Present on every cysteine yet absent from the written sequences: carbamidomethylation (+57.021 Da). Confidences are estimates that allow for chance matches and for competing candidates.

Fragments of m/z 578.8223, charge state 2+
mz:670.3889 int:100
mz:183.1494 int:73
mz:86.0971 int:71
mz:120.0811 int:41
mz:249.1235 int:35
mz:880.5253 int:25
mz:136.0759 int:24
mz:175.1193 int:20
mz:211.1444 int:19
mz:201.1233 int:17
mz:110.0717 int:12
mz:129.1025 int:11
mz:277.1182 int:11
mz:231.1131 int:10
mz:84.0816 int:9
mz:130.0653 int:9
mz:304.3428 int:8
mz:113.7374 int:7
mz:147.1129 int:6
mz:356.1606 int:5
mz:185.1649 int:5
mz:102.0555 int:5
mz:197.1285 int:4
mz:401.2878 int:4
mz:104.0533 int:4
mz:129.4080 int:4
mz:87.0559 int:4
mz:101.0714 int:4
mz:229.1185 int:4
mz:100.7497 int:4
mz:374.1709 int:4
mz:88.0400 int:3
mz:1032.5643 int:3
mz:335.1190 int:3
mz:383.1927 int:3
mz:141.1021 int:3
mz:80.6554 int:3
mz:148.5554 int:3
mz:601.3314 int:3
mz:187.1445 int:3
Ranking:
1) EFPIPGDIIR (95%)
Calculated monoisotopic mass: 1155.6288 Da; Explained intensity: 75%; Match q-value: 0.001
Labelled peaks:
mz,ion
86.0971,imm. L/I
88.0400,imm. D
102.0555,a1
120.0811,imm. F
175.1193,y1
183.1494,int PI-CO
201.1233,int DI-CO
211.1444,int PI
229.1185,int DI
249.1235,a2
277.1182,b2
356.1606,b3-H2O
374.1709,b3
383.1927,int IPGD
401.2878,y3
670.3889,y6
880.5253,y8

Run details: The protease used was trypsin. Which instrument? Q Exactive.